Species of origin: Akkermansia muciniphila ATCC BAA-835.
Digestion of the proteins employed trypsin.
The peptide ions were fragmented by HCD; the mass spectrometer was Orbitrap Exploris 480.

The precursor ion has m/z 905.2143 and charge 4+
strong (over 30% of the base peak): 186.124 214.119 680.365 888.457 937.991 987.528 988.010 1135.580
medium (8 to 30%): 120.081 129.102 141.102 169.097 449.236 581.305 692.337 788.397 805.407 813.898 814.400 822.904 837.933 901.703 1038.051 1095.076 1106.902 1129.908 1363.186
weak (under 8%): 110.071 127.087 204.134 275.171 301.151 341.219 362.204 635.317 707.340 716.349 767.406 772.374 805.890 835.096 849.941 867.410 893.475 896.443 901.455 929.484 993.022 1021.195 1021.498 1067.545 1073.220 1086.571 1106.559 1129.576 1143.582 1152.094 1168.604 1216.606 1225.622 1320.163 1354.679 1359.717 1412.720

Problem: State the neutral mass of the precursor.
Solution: Neutral mass: 3616.828 Da; formula: (m/z − 1.00728) × 4.

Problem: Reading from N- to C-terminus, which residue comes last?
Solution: Lysine [K].

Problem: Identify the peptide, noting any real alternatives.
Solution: NVSTGVVHVSSTFNNTVVTVTDQRGNVIGWSSAGK [99%]

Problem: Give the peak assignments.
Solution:
204.134 → y2
275.171 → y3
362.204 → y4
449.236 → y5
635.317 → y6
692.337 → y7
1359.717 → y13
680.365 → y13²⁺
788.397 → y15²⁺
837.933 → y16²⁺
888.457 → y17²⁺
937.991 → y18²⁺
987.528 → y19²⁺
1038.051 → y20²⁺
1095.076 → y21²⁺
1152.094 → y22²⁺
1225.622 → y23²⁺
1363.186 → y26²⁺
1412.720 → y27²⁺
1106.559 → y32³⁺
1135.580 → y33³⁺
214.119 → b2
301.151 → b3
1067.545 → b11
1168.604 → b12
772.374 → b15²⁺
822.904 → b16²⁺
129.102 → y1-H2O
929.484 → y18-NH3²⁺
1143.582 → y22-NH3²⁺
1354.679 → y26-NH3²⁺
813.898 → b16-H2O²⁺
814.400 → b16-NH3²⁺
186.124 → a2
110.071 → immonium H
120.081 → immonium F
1106.902 → y32³⁺+i

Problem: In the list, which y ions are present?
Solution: y2, y3, y4, y5, y6, y7, y13, y15, y16, y17, y18, y19, y20, y21, y22, y23, y26, y27, y32 and y33.